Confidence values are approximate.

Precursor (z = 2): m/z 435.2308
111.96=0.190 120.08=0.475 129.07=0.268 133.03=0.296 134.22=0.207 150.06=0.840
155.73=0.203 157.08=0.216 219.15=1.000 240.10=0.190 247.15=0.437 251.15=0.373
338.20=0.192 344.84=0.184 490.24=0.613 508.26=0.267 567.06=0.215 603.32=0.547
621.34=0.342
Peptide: EQLHLVM [almost certain]
PTMs: none; Mass error: -0.7 ppm; Intensity explained: 40%; Cleavages seen: 3 of 6; Protein: Myb-binding protein 1A (MYBBP1A, Q9BQG0); Residues: 319-325; Species: Homo sapiens; Specificity: one end was not made by the enzyme
Ions assigned: 150.06: y1 | 240.10: b2-18 | 490.24: b4-18 | 508.26: b4 | 603.32: b5-18 | 621.34: b5

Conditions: The biological source of the sample is Homo sapiens. The study asks how the ubiquitin ligase adaptor SPOP modifies ZMYND8 in clear cell renal cell carcinoma and drives mTOR inhibitor resistance. For this dataset, tagged ZMYND8 was co-expressed with ubiquitin and SPOP in 293T cells and immunopurified (anti-HA or anti-Flag) to map ubiquitination sites. The enzyme used for digestion was trypsin. For these measurements the instrument was LTQ Orbitrap Elite. Charge deconvolution was applied to those fragments whose charge was readable.